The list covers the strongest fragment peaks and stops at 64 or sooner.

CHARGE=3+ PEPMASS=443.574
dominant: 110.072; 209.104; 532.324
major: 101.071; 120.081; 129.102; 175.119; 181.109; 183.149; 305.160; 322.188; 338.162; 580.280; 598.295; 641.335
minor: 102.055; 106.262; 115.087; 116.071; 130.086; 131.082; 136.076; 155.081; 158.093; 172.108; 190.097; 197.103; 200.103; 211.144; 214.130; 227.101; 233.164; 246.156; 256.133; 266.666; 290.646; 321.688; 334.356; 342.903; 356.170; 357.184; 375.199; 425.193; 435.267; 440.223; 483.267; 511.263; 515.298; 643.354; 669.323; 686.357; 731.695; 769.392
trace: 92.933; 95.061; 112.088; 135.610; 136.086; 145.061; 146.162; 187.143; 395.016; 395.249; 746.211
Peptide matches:
#1 GRPQ[+0.9840]ASAQPIFR [secure, 98%]
Modifications: deamidation on Q4
Molecular formula: C58H93N19O17
Theoretical neutral mass: 1327.6997 Da
Intensity explained: 57%
From protein: Collagen type XI alpha 2 chain (Col11a2, A0ABK0M6S3)
Residues: 266-277
Neutral mass: 1327.700 Da
Residues whose order the peaks leave open: G1-R2, P3-Q4
Peak labels: Imm-Q 101.071; Imm-R-NH3 112.088; Imm-F 120.081; y(1)-NH3 158.093; internal-AQ-CO 172.108; y(1) 175.119; internal-PI-CO 183.149; b(2)-NH3 197.103; internal-AQ 200.103; internal-PI 211.144; b(2) 214.130; internal-PQ[+0.9840] 227.101; b(5) 2+ 256.133; y(4) 2+ 266.666; b(6)-H2O 2+ 290.646; y(2)-NH3 305.160; y(2) 322.188; y(3) 435.267; b(4) 440.223; a(5) 483.267; b(5) 511.263; y(4)-NH3 515.298; y(4) 532.324; b(6)-H2O 580.280; b(6) 598.295; a(7) 641.335; y(5)-NH3 643.354; b(7) 669.323

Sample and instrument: The analysed material came from Rattus rattus. Exploratory bottom-up proteomics of rat limb bones to see how post-mortem conditions affect bone protein decay over short forensic timescales. Whole carcasses and excised fleshed limbs were exposed on a plastic surface, and defleshed bones were buried in soil. Samples were retrieved at intervals over 28 weeks, with 0-week controls. Recorded for this sample: material: limb bone; extract: acid-insoluble guanidine hydrochloride extract. The sample was digested using trypsin. Measurements were performed with Q Exactive HF as the instrument.